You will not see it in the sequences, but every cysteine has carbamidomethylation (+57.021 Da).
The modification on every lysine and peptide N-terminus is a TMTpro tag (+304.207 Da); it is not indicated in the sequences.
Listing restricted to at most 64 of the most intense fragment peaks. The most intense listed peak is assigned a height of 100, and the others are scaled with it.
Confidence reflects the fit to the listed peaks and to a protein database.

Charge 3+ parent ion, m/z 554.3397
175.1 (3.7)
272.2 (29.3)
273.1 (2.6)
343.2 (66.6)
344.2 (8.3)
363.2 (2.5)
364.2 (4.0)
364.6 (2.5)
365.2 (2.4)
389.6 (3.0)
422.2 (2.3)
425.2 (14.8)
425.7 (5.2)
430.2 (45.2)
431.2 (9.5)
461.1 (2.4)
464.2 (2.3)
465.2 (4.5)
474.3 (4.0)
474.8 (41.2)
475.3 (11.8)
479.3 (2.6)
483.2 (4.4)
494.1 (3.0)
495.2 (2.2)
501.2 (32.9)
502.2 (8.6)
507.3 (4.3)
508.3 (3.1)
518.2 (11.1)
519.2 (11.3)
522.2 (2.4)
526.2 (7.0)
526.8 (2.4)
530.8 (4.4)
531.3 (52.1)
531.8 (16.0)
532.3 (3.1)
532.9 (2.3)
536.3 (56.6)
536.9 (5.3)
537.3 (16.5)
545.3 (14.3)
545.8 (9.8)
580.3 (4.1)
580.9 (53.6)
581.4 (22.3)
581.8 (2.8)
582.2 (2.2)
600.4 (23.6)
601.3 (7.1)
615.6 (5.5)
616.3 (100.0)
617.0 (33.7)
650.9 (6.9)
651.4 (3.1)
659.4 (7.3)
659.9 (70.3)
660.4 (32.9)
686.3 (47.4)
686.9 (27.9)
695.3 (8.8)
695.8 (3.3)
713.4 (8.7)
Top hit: AAAFLAVLVASAPR (secure, 99%)
Modifications: only the fixed ones
Formula: C71[13C]7H130N18[15N]2O19
Precursor mass error: -1.4 ppm
Intensity explained: 58%
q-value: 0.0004
From protein: Beta-1,3-galactosyltransferase 6 (B3GALT6, Q96L58)
Location: 55-68
Taxon: Homo sapiens
Precursor neutral mass: 1659.997 Da
Labelled peaks:
| m/z | ion |
|---|---|
| 616.3 | b_10++ |
| 659.9 | b_11++ |
| 343.2 | y_3+ |
| 580.9 | b_9++ |
| 531.3 | b_8++ |
| 430.2 | y_4+ |
| 474.8 | b_7++ |
| 501.2 | y_5+ |
| 272.2 | y_2+ |
| 600.4 | y_6+ |
| 425.2 | b_6++ |
| 518.2 | b_3+ |
| 431.2 | y_4+ iso1 |
| 695.3 | b_12++ or y_7-H2O+ |
| 713.4 | y_7+ |
| 502.2 | y_5+ iso1 |
| 601.3 | y_6+ iso1 |
| 483.2 | y_5-H2O+ |
| 175.1 | y_1+ |

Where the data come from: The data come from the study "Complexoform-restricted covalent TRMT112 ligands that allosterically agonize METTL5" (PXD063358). Taxonomy: Homo sapiens. Sample details: strain: Ramos; material: cells; extract: streptavidin enrichment of probe-labelled proteins (protein-directed ABPP); method: TMT multiplex, MS3, Orbitrap; multiplexed conditions: DMSO or competitors FWG-1A, FWG-1B, FWG-2A, FWG-2B (50 µM, 3 h) followed by alkyne probes FWG-3A, FWG-3B, FWG-4A, FWG-4B (10 µM, 1 h); fraction: 05. The enzyme used for digestion was trypsin. Peptides were fragmented with CID. Fragment tolerance: 0.5 m/z.